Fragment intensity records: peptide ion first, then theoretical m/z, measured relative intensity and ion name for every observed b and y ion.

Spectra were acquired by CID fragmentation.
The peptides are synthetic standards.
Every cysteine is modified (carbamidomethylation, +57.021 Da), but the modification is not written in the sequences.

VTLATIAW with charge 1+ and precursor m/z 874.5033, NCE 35
[314.207,2] <b3>|[385.245,6] <b4>|[486.292,15] <b5>
[490.266,8] <y4>|[561.303,4] <y5>|[599.376,100] <b6>
[670.413,81] <b7>|[674.387,10] <y6>

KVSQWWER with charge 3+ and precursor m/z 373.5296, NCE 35
[158.105,6] <b3++>|[175.119,29] <y1>|[222.134,4] <b4++>
[228.171,7] <b2>|[245.624,27] <y3++>|[304.162,57] <y2>
[315.203,100] <b3>|[338.664,27] <y4++>|[402.693,5] <y5++>
[408.214,48] <b6++>|[443.261,34] <b4>|[446.209,6] <y6++>
[472.735,5] <b7++>|[490.241,100] <y3>|[495.743,3] <y7++>
[629.341,12] <b5>|[676.320,9] <y4>

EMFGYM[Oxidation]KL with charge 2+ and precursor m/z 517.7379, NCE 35
[260.197,24] <y2>|[261.090,22] <b2>|[285.651,2] <y4++>
[407.232,80] <y3>|[408.159,20] <b3>|[452.191,35] <b7++>
[453.217,7] <y7++>|[465.180,2] <b4>|[570.296,28] <y4>
[627.317,100] <y5>|[628.244,28] <b5>|[774.385,61] <y6>
[775.279,28] <b6>|[903.374,13] <b7>

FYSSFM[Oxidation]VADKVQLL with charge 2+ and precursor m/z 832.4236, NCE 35
[245.186,2] <y2>|[311.139,2] <b2>|[373.245,6] <y3>
[472.313,2] <y4>|[485.203,2] <b4>|[516.792,2] <y9++>
[596.771,7] <b10++>|[600.408,12] <y5>|[632.271,20] <b5>
[646.305,16] <b11++>|[677.358,4] <y12++>|[710.334,90] <b12++>
[715.435,16] <y6>|[758.889,28] <y13++>|[766.876,100] <b13++>
[779.307,8] <b6>|[786.472,9] <y7>|[878.375,10] <b7>
[885.540,5] <y8>|[949.412,7] <b8>|[1032.576,8] <y9>
[1064.439,10] <b9>|[1179.644,2] <y10>|[1192.534,6] <b10>
[1266.676,1] <y11>|[1291.603,18] <b11>|[1353.708,2] <y12>
[1419.661,18] <b12>

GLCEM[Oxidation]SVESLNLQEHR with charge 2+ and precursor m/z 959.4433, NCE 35
[312.178,15] <y2>|[441.220,26] <y3>|[569.279,41] <y4>
[607.221,7] <b5>|[682.363,33] <y5>|[694.253,7] <b6>
[729.854,15] <y12++>|[793.322,15] <b7>|[794.375,11] <y13++>
[796.406,78] <y6>|[874.391,33] <y14++>|[909.490,37] <y7>
[922.365,7] <b8>|[930.933,19] <y15++>|[996.522,85] <y8>
[1122.481,7] <b10>|[1125.565,100] <y9>|[1224.633,26] <y10>
[1311.665,41] <y11>|[1349.608,7] <b12>|[1458.701,15] <y12>
[1477.666,4] <b13>|[1587.743,4] <y13>|[1606.709,4] <b14>
[1743.768,11] <b15>

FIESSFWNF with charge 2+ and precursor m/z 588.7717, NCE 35
[166.086,11] <y1>|[261.160,26] <b2>|[280.129,33] <y2>
[390.202,19] <b3>|[466.208,56] <y3>|[477.234,30] <b4>
[564.266,33] <b5>|[613.277,30] <y4>|[700.309,26] <y5>
[711.335,52] <b6>|[787.341,44] <y6>|[897.414,74] <b7>
[916.384,15] <y7>|[1011.457,100] <b8>|[1029.468,15] <y8>

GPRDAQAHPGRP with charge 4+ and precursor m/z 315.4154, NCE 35
[155.081,3] <b2>|[156.095,1] <b3++>|[165.100,18] <y3++>
[213.608,100] <b4++>|[249.127,11] <b5++>|[254.805,3] <y7+++>
[272.172,4] <y2>|[278.472,19] <b8+++>|[282.156,5] <y5++>
[329.193,31] <y3>|[329.830,16] <b10+++>|[368.860,55] <y10+++>
[381.704,17] <y7++>|[381.864,9] <b11+++>|[401.211,10] <y11+++>
[417.204,48] <b8++>|[426.210,31] <b4>|[465.731,7] <b9++>
[474.736,1] <y9++>|[497.247,1] <b5>